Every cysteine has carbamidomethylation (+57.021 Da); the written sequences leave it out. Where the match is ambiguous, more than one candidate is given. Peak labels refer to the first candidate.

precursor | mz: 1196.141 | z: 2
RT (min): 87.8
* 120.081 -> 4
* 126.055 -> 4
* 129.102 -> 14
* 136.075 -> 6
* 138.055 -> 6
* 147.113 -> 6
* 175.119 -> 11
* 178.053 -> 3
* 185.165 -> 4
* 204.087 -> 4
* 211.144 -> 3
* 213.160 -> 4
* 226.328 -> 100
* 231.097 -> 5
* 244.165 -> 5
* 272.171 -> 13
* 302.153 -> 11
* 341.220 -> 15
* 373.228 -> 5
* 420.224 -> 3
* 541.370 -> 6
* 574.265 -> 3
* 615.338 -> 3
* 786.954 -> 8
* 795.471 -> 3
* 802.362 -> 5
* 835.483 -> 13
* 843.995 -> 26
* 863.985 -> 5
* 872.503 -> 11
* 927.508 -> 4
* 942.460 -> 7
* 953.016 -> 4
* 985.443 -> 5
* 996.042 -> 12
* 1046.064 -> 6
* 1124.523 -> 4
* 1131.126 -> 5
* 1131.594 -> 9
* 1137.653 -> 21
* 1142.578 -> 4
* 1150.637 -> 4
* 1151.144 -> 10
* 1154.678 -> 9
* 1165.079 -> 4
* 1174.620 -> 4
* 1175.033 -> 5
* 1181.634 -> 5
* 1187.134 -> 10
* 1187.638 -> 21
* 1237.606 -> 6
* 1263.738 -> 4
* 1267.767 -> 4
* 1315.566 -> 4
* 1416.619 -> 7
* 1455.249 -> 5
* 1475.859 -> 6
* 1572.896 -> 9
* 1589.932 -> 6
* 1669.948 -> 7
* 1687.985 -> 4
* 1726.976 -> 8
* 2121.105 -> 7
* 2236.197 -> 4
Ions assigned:
ion	m/z
y1 +R	175.119
y2 +P	272.171
y10	1154.678
y11 +L	1267.767
y14 +PPQ	1589.932
y14++	795.471
y15++ +P	843.995
y16++ +G	872.503
y18++ +SC	996.042
b3 +MGL	302.153
b8	802.362
b11 +PPQ	1124.523
b12 +L	1237.606
y5-NH3	615.338
y8-NH3	927.508
y10-NH3	1137.653
y13-NH3	1475.859
y14-NH3	1572.896
y14-NH3++	786.954
y15-NH3	1669.948
y15-NH3++	835.483
y16-NH3	1726.976
y16-NH3++	863.985
prec-H2O++	1187.134
prec-NH3++	1187.638
LV-CO internal	185.165
LP internal	211.144
LV internal	213.160
PPPQ internal	420.224
imm. F	120.081
Candidate: MGLVSCGPPPQLPLAQIFGRPR
Chance of being right: 90%
Modifications: only the fixed ones
Molecular formula: C107H175N31O27S2
Theoretical neutral mass: 2390.2715 Da
Bond coverage: 9 of 21
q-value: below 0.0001
Protein: Brevican core protein (Bcan, P55068)
Residues: 786-807
Species: Rattus norvegicus
Measured neutral mass: 2390.267 Da
Residues the ladder does not order: M1-L3, S5-C6, P9-Q11, P13-R20

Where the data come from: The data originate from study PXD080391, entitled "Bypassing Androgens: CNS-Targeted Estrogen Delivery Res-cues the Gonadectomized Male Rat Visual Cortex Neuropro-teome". Taxonomy: Rattus norvegicus. The study asks how androgen deprivation by orchiectomy changes the visual cortex proteome of male Brown Norway rats. It also tests whether brain-targeted estradiol delivery from DHED prodrug eye drops reverses these changes. The discovery comparison is intact (naive) versus orchiectomized rats, n=5 each; a second set compares orchiectomized rats given DHED or vehicle eye drops for 21 days. The sample was digested using trypsin. Which instrument? Orbitrap Exploris 480.